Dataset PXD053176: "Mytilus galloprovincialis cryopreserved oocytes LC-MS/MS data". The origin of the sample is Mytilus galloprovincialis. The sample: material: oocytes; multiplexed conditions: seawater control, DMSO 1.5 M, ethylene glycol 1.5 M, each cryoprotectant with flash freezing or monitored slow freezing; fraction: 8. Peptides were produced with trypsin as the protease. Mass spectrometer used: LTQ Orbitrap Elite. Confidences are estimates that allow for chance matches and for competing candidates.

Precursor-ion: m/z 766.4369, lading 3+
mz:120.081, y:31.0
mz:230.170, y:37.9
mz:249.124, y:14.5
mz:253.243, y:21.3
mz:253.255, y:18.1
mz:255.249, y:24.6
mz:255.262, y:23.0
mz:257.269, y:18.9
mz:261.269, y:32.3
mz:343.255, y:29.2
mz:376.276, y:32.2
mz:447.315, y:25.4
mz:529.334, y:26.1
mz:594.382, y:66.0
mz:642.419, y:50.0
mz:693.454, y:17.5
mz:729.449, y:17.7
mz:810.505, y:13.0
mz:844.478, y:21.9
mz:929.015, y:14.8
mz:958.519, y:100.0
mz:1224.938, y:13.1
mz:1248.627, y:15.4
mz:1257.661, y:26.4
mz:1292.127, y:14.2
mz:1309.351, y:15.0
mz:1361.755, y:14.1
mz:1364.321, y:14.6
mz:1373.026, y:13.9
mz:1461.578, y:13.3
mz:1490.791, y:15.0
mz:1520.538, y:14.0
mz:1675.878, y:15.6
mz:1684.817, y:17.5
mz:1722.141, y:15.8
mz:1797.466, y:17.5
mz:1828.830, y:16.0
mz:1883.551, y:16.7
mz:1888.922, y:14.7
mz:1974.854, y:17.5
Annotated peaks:
m/z 120.08: immonium F
m/z 230.17: intact tag
m/z 249.12: int FT
m/z 343.26: b1
m/z 376.28: y1
m/z 447.32: y2
m/z 529.33: b2
m/z 594.38: y3
m/z 642.42: b3
m/z 693.45: y4
m/z 729.45: b4
m/z 844.48: b5
m/z 958.52: b7
m/z 1257.66: b10
Plausible peptides:
- (+229.16)-IWISN(+0.98)GGIADVFTVFAK(+229.16) | 99%
Modifications: a TMT 6/10/11-plex tag on the N-terminus, deamidation on N5 and a TMT 6/10/11-plex tag on K17; Mass error: +0.7 ppm; Matched intensity: 53%; Bond coverage: 11 of 16; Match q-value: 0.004; Species: Mytilus galloprovincialis; Measured neutral mass: 2296.289 Da; Order taken from the database: I8-D10, V11-T13